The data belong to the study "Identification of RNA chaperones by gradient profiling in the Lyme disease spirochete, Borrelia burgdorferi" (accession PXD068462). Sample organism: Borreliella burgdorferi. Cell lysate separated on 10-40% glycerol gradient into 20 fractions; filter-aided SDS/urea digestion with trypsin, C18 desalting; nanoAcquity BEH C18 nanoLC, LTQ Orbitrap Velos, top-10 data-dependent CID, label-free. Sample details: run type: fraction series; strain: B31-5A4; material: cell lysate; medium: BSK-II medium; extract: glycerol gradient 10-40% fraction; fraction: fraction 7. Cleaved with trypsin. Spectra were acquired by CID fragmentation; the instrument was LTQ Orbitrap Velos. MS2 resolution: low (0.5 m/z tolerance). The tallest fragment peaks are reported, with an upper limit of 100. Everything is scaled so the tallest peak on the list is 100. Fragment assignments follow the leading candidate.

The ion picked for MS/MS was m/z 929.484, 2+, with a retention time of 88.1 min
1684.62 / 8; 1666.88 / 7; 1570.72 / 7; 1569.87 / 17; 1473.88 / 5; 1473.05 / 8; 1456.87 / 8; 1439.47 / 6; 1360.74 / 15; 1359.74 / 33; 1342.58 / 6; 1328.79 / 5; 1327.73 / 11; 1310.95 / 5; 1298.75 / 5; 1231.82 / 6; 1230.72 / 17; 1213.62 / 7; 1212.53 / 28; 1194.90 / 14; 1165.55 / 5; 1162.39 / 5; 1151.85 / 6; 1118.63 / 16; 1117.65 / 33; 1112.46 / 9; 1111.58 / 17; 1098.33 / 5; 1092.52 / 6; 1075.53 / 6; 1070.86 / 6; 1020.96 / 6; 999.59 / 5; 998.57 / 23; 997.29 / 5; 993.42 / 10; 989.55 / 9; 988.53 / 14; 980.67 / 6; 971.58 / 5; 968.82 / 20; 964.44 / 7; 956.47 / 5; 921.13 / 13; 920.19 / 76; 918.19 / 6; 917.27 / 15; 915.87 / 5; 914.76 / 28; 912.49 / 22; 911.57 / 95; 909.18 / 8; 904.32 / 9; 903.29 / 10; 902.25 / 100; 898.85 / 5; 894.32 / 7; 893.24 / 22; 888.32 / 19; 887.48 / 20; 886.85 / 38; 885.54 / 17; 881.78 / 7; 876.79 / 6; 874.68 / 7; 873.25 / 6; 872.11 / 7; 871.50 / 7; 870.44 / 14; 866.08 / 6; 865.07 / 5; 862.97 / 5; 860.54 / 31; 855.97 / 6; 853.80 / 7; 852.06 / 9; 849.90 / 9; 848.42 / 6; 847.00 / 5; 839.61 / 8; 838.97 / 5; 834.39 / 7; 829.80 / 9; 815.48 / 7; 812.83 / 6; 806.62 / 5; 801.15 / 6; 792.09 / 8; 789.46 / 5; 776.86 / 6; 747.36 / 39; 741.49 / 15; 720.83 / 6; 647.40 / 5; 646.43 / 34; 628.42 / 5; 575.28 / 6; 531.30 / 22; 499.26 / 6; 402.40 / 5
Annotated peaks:
m/z 402.40: y3
m/z 499.26: b5
m/z 531.30: y4
m/z 628.42: b6
m/z 646.43: y5
m/z 647.40: y5 isotope
m/z 741.49: b7
m/z 747.36: y6
m/z 860.54: y7
m/z 870.44: b8
m/z 871.50: b8 isotope
m/z 920.19: p-H2O^2+
m/z 971.58: y8-NH3
m/z 988.53: y8
m/z 989.55: y8 isotope
m/z 998.57: b9
m/z 999.59: b9 isotope
m/z 1111.58: b10
m/z 1112.46: b10 isotope
m/z 1117.65: y9
m/z 1118.63: y9 isotope
m/z 1230.72: y10
m/z 1231.82: y10 isotope
m/z 1327.73: b12
m/z 1328.79: b12 isotope
m/z 1359.74: y11
m/z 1360.74: y11 isotope
m/z 1456.87: b13
m/z 1569.87: b14
m/z 1570.72: b14 isotope
m/z 1666.88: b15-NH3
Best match: GSIQIEIEQLTDEINR (0.99)
Mods: none; Elemental formula: C78H132N22O30; Calculated monoisotopic mass: 1856.9480 Da; Intensity explained: 39%; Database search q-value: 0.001; Protein: Flagellar filament 41 kDa core protein (fla, P11089); Residues: 108-123; Observed mass: 1856.953 Da; Order not fixed by the main ion series: G1-I5, N15-R16